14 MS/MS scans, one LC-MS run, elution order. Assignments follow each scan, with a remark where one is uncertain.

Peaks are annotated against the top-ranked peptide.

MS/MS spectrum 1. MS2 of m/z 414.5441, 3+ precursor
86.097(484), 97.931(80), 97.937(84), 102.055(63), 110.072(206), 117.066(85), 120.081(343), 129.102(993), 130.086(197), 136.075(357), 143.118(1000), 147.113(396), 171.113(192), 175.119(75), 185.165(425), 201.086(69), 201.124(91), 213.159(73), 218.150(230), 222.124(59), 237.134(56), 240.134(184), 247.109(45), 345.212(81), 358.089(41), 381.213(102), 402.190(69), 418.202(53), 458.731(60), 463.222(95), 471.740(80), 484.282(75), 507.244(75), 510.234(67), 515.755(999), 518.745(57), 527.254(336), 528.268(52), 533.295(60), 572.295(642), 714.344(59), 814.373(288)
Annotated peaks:
147.113  y1 +K
218.150  y2 +A
381.213  y3 +Y
814.373  y7
471.740  y8 2+ +K
171.113  b2 +AV
714.344  b7
129.102  y1-H2O
130.086  y1-NH3
201.124  y2-NH3
463.222  y8-NH3 2+
527.254  y9-H2O 2+
143.118  a2
102.055  imm. E
120.081  imm. F
136.075  imm. Y
Peptide call: AVEKGDNFYAK
Conf.: 98%
Other contenders: none found
PTMs: none
Precursor mass error: +1.3 ppm
Share of listed intensity explained: 53%
Taxon: Nematostella vectensis
Precursor neutral mass: 1240.610 Da
Order not shown by the fragments: A1-V2, G5-N7

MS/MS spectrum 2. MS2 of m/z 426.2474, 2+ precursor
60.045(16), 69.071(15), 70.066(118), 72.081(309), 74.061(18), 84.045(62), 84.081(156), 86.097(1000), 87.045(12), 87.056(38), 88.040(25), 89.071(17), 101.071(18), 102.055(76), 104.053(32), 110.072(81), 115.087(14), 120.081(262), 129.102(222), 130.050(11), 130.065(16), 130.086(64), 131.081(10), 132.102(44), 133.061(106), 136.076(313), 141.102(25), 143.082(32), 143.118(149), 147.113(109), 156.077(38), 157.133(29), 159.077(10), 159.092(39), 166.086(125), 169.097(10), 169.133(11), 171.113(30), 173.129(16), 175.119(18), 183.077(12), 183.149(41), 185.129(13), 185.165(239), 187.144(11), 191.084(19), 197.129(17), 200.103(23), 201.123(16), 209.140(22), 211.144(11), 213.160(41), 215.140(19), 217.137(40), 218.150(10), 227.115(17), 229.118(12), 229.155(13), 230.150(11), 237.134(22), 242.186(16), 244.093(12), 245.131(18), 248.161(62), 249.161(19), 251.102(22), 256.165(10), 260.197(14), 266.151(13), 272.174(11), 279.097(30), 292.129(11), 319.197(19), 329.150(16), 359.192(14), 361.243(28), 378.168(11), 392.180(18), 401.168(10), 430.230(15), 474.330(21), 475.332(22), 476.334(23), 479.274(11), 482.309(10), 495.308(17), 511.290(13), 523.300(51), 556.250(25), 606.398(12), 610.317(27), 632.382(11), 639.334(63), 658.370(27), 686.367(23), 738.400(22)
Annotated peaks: -
Peptide call: no confident match
Precursor neutral mass: 850.480 Da

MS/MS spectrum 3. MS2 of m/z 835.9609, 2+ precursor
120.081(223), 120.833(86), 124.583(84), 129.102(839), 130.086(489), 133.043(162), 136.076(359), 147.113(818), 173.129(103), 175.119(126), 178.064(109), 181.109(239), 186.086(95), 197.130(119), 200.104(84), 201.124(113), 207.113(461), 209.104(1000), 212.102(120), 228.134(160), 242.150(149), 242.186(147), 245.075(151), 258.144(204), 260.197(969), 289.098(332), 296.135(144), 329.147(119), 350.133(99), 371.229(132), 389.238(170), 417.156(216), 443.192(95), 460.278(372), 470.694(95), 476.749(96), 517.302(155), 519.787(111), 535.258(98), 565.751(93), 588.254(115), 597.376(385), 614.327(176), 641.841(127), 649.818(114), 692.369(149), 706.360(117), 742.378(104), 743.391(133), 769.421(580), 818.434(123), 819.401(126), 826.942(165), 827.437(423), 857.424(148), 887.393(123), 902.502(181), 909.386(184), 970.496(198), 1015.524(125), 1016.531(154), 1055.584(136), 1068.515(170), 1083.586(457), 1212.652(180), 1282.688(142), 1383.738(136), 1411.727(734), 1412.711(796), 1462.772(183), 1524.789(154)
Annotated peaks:
147.113  y1 +K
260.197  y2 +I
389.238  y3 +E
460.278  y4 +A
902.502  y8
597.376  b5
769.421  b7 +GD
970.496  b9 +NS
1083.586  b10 +I
1282.688  b12 +QA
641.841  b12 2+
1411.727  b13 +E
706.360  b13 2+
1524.789  b14 +I
129.102  y1-H2O
130.086  y1-NH3
242.186  y2-H2O
371.229  y3-H2O
1383.738  y13-H2O
692.369  y13-H2O 2+
476.749  b9-H2O 2+
1055.584  a10
826.942  parent-H2O 2+
827.437  parent-NH3 2+
173.129  int(SI-CO)
200.104  int(QA)
201.124  int(SI)
242.150  int(IQ)
329.147  int(QAE)
Peptide call: IRDVIGDNSIQAEIK
Conf.: 95%
Other contenders: none found
PTMs: none
Precursor mass error: +4.4 ppm
Share of listed intensity explained: 52%
Taxon: Nematostella vectensis
Precursor neutral mass: 1669.907 Da
Order not shown by the fragments: I1-I5, G6-D7, N8-S9

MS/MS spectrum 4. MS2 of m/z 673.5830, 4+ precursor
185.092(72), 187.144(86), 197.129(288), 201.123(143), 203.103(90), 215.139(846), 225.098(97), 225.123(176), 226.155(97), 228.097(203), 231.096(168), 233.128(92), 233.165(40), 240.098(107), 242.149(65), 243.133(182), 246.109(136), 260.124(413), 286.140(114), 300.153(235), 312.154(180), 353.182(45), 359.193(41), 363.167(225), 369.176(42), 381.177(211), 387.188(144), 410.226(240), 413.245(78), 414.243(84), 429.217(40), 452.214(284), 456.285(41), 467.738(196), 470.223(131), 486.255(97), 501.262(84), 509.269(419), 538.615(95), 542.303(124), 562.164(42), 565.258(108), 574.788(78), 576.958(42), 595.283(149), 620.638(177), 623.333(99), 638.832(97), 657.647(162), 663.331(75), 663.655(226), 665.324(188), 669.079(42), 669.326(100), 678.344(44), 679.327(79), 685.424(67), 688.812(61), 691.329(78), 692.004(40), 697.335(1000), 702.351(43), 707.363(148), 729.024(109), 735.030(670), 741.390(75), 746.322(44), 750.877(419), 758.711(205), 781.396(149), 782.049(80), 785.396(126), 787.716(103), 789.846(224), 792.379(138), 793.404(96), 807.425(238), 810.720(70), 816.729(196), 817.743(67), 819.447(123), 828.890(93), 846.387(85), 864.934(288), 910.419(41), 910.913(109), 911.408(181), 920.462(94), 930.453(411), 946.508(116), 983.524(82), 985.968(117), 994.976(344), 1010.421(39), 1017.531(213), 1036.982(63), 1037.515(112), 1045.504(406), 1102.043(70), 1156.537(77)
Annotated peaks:
565.258  y5
678.344  y6 +L
792.379  y7 +N
920.462  y8 +K
1017.531  y9 +P
509.269  y9 2+
688.812  y12 2+ +DED
746.322  y13 2+ +D
789.846  y14 2+ +S
846.387  y15 2+ +I
910.913  y16 2+ +E
240.098  b2-NH3
353.182  b3-NH3
741.390  b6-NH3
983.524  b8-NH3
828.890  b14-H2O 2+
669.079  parent-H2O 4+
669.326  parent-NH3 4+
911.408  y16 2+ isotope
Peptide call: QQLKPYLEISDDEDPKNLSTSDR
Conf.: 90%
Other contenders: ELSSALTEMDISHKVDDSSGSIGRR as its M+1 isotope - 5%
PTMs: none
Precursor mass error: -0.2 ppm
Share of listed intensity explained: 14%
Taxon: Nematostella vectensis
Precursor neutral mass: 2690.303 Da
Order not shown by the fragments: Q1-L7, D12-D14, S19-R23

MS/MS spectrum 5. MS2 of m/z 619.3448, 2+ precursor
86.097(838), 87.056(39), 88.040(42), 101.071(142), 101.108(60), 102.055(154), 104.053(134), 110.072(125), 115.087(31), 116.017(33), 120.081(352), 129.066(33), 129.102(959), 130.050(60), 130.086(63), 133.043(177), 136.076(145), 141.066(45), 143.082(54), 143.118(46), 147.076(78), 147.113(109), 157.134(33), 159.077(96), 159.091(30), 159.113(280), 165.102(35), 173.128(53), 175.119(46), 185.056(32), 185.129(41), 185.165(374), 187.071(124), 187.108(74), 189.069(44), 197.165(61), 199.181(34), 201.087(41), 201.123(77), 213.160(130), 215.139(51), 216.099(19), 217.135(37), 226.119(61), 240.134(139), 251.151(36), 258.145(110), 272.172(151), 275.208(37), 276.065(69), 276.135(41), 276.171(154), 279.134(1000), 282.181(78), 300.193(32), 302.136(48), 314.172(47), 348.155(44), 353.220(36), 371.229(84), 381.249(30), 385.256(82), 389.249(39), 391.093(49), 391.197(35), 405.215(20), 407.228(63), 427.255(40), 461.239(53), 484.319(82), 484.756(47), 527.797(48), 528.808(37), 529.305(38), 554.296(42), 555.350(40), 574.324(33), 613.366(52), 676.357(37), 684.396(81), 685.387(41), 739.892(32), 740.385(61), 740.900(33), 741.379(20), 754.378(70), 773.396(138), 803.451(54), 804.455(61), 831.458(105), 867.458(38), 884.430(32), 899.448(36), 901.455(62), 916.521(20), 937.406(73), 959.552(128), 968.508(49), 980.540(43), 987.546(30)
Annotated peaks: -
Peptide call: unknown
Precursor neutral mass: 1236.675 Da

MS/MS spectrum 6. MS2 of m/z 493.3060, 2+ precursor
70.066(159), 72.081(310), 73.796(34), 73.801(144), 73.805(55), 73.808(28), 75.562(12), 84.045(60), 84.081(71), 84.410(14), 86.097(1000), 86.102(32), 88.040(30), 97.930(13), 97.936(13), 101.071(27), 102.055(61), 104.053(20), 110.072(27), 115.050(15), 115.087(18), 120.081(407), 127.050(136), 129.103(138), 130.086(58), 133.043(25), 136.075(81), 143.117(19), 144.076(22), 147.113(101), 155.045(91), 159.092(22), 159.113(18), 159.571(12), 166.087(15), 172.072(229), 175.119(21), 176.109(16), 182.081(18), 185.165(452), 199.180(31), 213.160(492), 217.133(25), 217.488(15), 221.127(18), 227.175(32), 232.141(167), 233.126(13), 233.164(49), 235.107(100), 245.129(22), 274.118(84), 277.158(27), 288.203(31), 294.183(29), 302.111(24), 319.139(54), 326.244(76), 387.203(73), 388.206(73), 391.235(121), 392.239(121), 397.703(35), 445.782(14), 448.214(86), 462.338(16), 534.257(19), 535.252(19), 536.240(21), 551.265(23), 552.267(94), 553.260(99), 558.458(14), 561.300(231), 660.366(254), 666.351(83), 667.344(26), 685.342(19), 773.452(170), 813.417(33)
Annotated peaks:
175.119  y1 +R
232.141  y2 +G
448.214  y4 +TD
561.300  y5 +L
660.366  y6 +V
773.452  y7 +I
213.160  b2 +VL
326.244  b3 +I
185.165  a2
199.180  int(LI-CO)
227.175  int(LI)
72.081  imm. V
86.097  imm. L/I
88.040  imm. D
Peptide call: VLIVLTDGR
Conf.: 80%
Other contenders: none found
Precursor neutral mass: 984.597 Da

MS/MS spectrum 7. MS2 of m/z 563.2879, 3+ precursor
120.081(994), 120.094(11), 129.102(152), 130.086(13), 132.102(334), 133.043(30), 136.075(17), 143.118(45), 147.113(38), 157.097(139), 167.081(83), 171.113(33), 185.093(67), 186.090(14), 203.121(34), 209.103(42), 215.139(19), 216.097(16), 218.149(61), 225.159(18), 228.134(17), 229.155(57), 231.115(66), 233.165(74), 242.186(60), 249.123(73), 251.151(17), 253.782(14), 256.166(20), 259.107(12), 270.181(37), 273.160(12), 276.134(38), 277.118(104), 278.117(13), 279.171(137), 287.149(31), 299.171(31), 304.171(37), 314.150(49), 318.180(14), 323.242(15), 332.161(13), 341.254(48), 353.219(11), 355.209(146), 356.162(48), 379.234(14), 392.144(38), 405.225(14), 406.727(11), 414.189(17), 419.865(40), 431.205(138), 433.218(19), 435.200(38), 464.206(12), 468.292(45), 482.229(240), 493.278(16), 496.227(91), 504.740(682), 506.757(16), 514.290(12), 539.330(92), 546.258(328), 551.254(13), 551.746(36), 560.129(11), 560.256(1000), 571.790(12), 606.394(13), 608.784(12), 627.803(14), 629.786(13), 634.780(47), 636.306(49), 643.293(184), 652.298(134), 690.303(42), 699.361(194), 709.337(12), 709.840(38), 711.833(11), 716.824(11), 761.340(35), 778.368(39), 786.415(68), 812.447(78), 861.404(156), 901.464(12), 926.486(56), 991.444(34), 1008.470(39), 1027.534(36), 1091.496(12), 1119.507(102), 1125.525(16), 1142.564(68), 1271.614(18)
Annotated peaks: -
Peptide call: none found
Precursor neutral mass: 1686.842 Da

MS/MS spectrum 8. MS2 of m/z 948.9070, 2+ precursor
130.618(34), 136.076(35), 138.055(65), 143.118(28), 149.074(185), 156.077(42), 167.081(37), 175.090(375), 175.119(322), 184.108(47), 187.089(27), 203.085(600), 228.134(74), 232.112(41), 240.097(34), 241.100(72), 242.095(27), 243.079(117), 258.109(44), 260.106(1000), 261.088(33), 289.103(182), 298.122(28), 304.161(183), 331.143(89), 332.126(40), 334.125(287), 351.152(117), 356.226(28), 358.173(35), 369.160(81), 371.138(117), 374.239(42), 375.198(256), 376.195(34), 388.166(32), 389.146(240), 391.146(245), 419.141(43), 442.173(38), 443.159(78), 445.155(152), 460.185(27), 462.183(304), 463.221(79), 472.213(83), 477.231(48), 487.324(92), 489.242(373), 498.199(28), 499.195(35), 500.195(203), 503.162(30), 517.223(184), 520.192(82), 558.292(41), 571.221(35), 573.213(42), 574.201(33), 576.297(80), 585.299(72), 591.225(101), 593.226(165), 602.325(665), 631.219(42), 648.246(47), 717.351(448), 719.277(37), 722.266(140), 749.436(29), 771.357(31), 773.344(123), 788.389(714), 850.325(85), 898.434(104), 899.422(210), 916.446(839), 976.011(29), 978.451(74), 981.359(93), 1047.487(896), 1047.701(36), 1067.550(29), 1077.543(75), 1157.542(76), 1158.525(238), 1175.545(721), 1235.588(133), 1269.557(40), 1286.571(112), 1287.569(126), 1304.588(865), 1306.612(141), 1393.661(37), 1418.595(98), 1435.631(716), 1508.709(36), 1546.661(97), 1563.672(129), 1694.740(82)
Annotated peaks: -
Peptide call: no reliable match
Precursor neutral mass: 1895.799 Da

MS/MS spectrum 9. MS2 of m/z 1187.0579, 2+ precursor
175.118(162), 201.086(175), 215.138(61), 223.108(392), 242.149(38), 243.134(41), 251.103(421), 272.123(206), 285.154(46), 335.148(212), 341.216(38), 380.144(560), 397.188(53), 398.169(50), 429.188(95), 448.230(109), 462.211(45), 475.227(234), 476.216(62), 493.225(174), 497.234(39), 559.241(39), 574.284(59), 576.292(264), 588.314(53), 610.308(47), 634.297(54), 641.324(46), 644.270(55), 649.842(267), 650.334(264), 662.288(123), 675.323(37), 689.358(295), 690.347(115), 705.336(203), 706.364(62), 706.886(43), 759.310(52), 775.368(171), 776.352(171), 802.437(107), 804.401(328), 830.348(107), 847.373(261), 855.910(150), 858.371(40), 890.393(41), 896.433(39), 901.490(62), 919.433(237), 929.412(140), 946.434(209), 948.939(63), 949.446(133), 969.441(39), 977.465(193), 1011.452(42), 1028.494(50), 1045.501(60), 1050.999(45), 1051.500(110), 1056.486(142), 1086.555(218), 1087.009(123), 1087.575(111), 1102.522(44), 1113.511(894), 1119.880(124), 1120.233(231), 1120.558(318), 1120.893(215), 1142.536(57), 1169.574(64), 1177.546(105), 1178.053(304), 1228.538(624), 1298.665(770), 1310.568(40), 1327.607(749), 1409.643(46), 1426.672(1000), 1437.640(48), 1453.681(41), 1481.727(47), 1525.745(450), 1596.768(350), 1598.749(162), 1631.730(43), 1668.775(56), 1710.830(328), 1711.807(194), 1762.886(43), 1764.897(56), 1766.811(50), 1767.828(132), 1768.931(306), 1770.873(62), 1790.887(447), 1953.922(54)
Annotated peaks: -
Peptide call: unidentified
Precursor neutral mass: 2372.101 Da

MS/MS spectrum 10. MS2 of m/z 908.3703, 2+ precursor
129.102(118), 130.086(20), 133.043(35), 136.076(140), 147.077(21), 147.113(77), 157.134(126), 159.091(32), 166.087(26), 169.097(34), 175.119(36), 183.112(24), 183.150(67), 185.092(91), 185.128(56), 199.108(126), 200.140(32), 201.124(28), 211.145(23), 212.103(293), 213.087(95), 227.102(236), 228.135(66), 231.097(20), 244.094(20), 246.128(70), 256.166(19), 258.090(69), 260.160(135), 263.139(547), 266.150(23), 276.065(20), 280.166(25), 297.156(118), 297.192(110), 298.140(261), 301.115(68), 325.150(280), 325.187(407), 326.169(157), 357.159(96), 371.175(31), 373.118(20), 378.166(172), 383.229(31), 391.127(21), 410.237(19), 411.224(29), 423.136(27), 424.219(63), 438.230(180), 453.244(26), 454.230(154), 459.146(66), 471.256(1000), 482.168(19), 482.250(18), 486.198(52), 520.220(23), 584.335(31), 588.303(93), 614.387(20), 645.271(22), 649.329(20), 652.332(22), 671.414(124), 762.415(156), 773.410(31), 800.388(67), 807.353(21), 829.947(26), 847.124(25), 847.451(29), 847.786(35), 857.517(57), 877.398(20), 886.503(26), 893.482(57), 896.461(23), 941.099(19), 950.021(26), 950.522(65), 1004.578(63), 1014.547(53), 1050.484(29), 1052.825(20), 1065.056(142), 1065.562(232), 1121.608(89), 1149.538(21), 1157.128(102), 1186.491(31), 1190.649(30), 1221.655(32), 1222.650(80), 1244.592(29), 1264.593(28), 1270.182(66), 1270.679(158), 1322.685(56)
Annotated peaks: -
Peptide call: none found
Precursor neutral mass: 1814.726 Da

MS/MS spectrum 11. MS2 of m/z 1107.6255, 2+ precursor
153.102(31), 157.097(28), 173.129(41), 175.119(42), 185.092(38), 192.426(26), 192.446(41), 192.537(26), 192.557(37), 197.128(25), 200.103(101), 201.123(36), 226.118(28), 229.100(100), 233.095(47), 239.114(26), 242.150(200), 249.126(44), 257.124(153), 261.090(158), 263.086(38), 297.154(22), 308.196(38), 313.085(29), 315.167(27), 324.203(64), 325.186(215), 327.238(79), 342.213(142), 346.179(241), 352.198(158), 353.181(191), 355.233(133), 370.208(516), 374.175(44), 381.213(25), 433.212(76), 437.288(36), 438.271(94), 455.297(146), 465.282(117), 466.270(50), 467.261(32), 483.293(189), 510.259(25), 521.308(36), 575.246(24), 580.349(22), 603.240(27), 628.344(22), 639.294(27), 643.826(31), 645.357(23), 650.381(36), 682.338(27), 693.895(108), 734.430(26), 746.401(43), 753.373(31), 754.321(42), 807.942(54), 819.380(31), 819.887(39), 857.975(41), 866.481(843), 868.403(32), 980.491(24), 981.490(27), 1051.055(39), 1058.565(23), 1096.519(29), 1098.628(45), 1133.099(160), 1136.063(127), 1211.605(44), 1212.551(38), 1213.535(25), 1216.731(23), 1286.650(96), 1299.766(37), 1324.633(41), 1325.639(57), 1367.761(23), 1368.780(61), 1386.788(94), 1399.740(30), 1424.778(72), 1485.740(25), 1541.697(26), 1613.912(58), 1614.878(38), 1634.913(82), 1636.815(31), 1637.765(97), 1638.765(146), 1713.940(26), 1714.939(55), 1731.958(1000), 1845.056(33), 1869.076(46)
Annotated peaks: -
Peptide call: unknown
Precursor neutral mass: 2213.236 Da

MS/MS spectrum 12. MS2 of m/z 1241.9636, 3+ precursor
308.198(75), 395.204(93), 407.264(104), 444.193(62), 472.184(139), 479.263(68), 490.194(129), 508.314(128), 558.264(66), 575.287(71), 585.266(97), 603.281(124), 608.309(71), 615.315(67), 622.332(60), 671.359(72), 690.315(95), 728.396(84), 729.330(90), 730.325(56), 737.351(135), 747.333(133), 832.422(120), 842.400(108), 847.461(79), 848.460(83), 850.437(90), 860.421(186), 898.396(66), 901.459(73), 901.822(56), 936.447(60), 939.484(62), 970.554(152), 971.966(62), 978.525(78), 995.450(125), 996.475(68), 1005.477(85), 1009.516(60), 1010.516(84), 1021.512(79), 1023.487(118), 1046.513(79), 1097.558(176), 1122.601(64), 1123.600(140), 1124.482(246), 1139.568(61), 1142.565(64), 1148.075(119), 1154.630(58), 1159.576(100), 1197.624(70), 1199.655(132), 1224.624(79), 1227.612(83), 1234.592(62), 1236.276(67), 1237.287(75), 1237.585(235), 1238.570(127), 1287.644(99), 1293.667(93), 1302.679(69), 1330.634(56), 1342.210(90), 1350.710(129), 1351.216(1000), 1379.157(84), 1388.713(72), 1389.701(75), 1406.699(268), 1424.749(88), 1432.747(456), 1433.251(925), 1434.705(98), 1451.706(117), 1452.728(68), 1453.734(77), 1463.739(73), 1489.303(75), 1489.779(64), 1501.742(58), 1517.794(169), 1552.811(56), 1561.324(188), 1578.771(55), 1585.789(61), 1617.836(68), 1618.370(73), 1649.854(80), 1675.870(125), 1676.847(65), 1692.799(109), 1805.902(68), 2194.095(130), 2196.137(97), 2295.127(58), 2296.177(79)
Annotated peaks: -
Peptide call: unidentified
Precursor neutral mass: 3722.869 Da

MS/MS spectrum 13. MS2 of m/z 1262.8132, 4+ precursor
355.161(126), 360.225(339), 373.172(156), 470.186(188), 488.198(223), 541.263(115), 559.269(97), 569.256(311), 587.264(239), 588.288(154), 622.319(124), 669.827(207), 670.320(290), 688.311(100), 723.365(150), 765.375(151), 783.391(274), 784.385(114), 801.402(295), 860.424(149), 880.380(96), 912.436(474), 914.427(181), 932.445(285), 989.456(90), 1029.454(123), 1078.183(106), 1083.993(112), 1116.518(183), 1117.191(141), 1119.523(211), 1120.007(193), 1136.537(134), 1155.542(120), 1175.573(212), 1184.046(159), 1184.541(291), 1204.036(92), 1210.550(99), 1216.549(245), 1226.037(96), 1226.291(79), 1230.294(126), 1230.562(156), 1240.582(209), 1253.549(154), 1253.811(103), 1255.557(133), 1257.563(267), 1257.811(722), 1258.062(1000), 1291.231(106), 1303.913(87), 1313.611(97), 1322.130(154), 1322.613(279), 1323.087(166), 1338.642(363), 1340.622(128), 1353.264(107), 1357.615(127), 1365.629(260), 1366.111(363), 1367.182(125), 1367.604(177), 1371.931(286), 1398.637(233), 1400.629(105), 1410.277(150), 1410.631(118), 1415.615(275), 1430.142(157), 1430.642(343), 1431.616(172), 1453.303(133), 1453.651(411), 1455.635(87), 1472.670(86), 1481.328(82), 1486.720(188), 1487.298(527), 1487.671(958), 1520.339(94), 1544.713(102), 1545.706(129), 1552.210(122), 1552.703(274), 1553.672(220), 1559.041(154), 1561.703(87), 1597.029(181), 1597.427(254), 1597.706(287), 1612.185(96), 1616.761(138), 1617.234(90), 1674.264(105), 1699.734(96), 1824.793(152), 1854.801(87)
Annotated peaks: -
Peptide call: not identified
Precursor neutral mass: 5047.224 Da

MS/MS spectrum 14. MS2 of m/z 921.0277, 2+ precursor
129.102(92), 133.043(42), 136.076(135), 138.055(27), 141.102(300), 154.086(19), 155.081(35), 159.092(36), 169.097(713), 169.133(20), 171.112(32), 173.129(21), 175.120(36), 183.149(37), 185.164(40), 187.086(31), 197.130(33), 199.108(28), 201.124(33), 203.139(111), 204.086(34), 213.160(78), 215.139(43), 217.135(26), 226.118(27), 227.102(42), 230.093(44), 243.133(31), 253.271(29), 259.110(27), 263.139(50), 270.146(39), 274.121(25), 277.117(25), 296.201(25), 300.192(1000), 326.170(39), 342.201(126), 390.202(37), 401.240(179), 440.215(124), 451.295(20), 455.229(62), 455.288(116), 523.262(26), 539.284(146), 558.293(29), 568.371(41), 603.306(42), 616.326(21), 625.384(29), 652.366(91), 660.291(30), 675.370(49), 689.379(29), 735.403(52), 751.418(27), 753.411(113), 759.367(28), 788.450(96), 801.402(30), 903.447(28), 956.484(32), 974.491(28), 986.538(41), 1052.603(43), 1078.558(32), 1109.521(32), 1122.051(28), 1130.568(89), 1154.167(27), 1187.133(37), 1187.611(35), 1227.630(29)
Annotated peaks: -
Peptide call: not identified
Precursor neutral mass: 1840.041 Da

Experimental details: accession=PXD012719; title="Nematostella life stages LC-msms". Derived from Nematostella vectensis. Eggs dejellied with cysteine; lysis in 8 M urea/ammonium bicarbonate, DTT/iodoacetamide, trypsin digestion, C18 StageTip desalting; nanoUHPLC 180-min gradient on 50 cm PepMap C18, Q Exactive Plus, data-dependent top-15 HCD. The proteins underwent trypsin digestion. Dissociation method: HCD.